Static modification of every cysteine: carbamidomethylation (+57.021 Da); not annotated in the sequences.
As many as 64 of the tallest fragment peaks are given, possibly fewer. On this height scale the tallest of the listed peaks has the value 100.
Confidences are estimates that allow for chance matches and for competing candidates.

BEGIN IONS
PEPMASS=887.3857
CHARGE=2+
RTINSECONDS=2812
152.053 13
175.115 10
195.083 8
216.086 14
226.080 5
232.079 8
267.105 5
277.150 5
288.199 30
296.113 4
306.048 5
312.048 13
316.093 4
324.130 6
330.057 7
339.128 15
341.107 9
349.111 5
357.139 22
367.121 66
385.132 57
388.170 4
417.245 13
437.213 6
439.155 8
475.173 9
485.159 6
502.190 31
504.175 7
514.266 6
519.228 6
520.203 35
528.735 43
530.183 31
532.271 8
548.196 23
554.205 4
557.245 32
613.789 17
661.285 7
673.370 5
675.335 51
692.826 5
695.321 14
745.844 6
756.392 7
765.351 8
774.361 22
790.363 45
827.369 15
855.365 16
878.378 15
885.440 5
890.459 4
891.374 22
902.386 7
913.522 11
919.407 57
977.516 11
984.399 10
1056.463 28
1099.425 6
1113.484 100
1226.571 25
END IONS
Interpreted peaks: 175.115 [y1+]; 288.199 [y2+]; 417.245 [y3+]; 675.335 [y6+]; 790.363 [y7+]; 919.407 [y8+]; 1056.463 [y9+]; 528.735 [y9++]; 1113.484 [y10+]; 557.245 [y10++]; 1226.571 [y11+]; 613.789 [y11++]; 695.321 [y12++]; 745.844 [y13++]; 774.361 [y14++]; 385.132 [b4+]; 548.196 [b5+]; 661.285 [b6+]; 855.365 [b8+]; 984.399 [b9+]; 1099.425 [b10+]; 902.386 [y8-NH3+]; 765.351 [y14-H2O++]; 367.121 [b4-H2O+]; 530.183 [b5-H2O+]; 357.139 [a4+]; 520.203 [a5+]; 878.378 [prec-H2O++]; 267.105 [HE internal]; 324.130 [GHE internal]; 437.213 [LGHE internal]; 439.155 [GHED internal]
What it could be:
1. [Gln->pyro-Glu]-QDGTYLGHEDGSNEIR	almost certain
Mods: cyclisation to pyroglutamate on the N-terminus
Chemical formula: C73H108N22O30
Precursor mass error: -1.9 ppm
Explained intensity: 75%
Bonds covered: 12 of 15
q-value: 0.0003
From protein: Tail fibre protein (gp41, A9J7D2)
Protein positions: 59-74
Species: Pseudomonas phage
Neutral mass: 1772.757 Da
Stretches of unproven order: Q1-D2, G11-N13

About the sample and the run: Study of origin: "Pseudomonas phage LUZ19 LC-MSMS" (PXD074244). Material from Pseudomonas phage LUZ19 was analysed. SDT buffer lysis (SDS, DTT, 95°C), FASP trypsin digestion; nanoLC on Acclaim PepMap C18 (100 min gradient) with Impact II QTOF, CaptiveSpray nanoBooster, data-dependent CID MS/MS. The proteins underwent trypsin digestion. Data acquired on impact II.